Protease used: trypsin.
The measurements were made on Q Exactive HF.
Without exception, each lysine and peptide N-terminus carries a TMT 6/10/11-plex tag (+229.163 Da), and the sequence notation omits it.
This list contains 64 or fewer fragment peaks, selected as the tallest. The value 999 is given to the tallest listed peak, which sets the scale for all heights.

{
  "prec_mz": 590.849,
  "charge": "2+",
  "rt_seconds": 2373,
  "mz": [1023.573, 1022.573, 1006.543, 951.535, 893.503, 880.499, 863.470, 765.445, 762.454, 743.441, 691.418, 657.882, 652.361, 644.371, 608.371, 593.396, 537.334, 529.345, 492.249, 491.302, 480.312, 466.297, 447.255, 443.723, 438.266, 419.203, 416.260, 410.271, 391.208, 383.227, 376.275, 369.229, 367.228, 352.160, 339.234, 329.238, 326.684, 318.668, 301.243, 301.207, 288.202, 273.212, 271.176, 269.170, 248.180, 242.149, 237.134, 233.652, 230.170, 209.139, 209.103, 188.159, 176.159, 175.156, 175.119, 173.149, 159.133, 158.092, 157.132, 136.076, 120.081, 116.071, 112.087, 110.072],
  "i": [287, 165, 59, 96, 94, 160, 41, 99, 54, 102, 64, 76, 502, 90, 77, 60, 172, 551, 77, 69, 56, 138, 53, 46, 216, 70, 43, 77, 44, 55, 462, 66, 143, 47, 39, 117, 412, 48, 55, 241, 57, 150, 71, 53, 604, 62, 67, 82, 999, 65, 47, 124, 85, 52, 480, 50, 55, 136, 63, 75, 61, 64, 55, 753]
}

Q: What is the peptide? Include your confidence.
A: AHVDIQLR
P(correct): 0.99

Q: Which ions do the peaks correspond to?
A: 175.119 y1; 288.202 y2; 416.260 y3; 529.345 y4; 644.371 y5; 743.441 y6; 880.499 y7; 301.207 b1; 438.266 b2; 537.334 b3; 652.361 b4; 326.684 b4++; 765.445 b5; 383.227 b5++; 893.503 b6; 447.255 b6++; 158.092 y1-NH3; 271.176 y2-NH3; 863.470 y7-NH3; 273.212 a1; 410.271 a2; 209.139 HV-CO internal; 237.134 HV internal; 242.149 IQ internal; 352.160 HVD internal; 110.072 imm(H); 112.087 imm(R-NH3); 230.170 intact tag

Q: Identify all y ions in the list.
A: y1, y2, y3, y4, y5, y6 and y7.

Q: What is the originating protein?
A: Thiol proteinase inhibitor (KNG1, A0A5F5PUE2), residues 235 to 242.

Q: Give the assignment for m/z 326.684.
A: The m/z 326.684 peak is b4++, meaning the first 4 residues (AHVD), charge 2+.

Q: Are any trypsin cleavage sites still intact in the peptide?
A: No site was missed.